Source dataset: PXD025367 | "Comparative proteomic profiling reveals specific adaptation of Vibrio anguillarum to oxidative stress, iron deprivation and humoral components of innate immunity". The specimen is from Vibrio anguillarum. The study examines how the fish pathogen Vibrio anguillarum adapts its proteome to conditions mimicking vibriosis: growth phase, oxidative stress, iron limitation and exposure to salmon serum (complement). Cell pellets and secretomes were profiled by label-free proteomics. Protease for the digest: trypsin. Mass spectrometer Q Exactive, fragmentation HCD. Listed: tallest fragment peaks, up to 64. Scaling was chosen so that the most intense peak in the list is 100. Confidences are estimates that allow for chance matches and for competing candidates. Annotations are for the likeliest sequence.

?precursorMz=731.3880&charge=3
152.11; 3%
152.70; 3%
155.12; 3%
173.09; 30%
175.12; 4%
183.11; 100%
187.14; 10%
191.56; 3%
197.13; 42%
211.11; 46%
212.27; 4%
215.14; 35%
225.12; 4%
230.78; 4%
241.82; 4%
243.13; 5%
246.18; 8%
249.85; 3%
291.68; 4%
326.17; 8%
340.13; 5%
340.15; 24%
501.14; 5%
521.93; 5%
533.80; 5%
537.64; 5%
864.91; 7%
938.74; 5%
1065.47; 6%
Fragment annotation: 246.18 -> y2, 197.13 -> y3^2, 211.11 -> b2, 340.15 -> b3, 183.11 -> a2, 173.09 -> internal TA, 187.14 -> internal IT-28, 215.14 -> internal IT, 225.12 -> internal EI-18, 243.13 -> internal EI
Sequences that fit: {"(pyro)-QVEITAENGLHTRPAAQFVK": "tentative"}